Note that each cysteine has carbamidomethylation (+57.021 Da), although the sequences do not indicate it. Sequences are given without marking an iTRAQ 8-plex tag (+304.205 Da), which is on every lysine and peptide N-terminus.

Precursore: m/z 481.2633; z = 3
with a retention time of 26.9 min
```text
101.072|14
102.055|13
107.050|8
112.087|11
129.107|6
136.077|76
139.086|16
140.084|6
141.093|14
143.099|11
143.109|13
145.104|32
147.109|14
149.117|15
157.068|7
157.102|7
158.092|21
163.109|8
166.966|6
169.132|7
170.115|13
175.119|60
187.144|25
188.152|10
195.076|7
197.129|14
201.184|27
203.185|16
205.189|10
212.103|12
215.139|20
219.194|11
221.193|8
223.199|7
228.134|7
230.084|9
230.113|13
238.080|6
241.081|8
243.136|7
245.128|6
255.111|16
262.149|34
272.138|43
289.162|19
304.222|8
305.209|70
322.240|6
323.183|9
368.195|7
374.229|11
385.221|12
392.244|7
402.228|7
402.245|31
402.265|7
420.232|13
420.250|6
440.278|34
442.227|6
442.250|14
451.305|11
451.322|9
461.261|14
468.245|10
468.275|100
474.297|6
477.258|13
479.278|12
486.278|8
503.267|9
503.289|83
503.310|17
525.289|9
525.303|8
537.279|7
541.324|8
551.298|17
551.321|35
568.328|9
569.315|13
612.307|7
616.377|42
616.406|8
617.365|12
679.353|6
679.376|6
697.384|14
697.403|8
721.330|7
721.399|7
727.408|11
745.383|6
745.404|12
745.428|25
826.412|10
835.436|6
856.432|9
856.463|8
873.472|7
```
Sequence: YTQELTLNR (confidence 90%)
PTMs: only the fixed ones
Chemical formula: C56[13C]7H104N17[15N]O20
Theoretical neutral mass: 1440.7879 Da
Error: -13.8 ppm
Share of listed intensity explained: 50%
Bond coverage: 8 of 8
Species: Felis catus
Residues the ladder does not order: none
Assignments:
immonium Q	101.072
immonium E	102.055
immonium R-17	112.087
immonium Y	136.077
y1-17	158.092
y1	175.119
int(LT-28)	187.144
int(LT-18)	197.129
int(TQ-18)	212.103
int(LT)	215.139
int(LN)	228.134
int(TQ)	230.113
y2-17	272.138
y2	289.162
y3-17	385.221
y3	402.245
a1	440.278
b1	468.275
y4	503.289
a2	541.324
b2-18	551.321
b2	569.315
y5	616.377
b3-18	679.376
b3	697.384
precursor^2	721.399
y6-18	727.408
y6	745.428
b4	826.412
y7-17	856.463
y7	873.472

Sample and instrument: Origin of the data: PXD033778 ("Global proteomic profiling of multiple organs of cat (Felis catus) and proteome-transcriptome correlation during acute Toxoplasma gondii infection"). Sample source (organism): Felis catus. Experimental condition: time: 7 days post-infection. Digestion was done with trypsin. Measured on TripleTOF 5600.